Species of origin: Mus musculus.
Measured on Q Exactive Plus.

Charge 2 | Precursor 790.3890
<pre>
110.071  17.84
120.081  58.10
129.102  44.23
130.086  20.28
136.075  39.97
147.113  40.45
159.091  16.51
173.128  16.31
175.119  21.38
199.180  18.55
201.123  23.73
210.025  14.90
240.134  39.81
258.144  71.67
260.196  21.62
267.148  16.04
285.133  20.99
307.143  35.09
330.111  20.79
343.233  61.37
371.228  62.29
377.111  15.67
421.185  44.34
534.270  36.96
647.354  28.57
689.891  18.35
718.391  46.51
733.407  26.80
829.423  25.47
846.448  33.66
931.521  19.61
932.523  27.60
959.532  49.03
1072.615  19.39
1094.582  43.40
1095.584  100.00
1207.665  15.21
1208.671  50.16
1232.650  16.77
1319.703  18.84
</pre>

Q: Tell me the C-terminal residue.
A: Residue: lysine (K).

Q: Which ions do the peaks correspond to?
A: 147.113 -> y1 +K, 307.143 -> y2 +C[+57.0215], 421.185 -> y3 +N, 534.270 -> y4 +L, 647.354 -> y5 +L, 718.391 -> y6 +A, 846.448 -> y7 +Q, 959.532 -> y8 +L, 1072.615 -> y9 +L, 1232.650 -> y10 +C[+57.0215], 129.102 -> y1-18, 130.086 -> y1-17, 829.423 -> y7-17, 330.111 -> b3-18, 377.111 -> internal SEC[+57.0215]

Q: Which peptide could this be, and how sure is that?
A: MSEC[+57.0215]LLQALLNC[+57.0215]K (prob. 99%)

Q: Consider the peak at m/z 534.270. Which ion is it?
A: It is y4 at m/z 534.270: the last 4 residues (LNCK), charge 1+.

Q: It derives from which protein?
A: S1 RNA-binding domain-containing protein 1 (Srbd1, Q497V5), residues 286 to 298.

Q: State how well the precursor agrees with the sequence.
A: The expected m/z is 790.3857, making the error +4.2 ppm.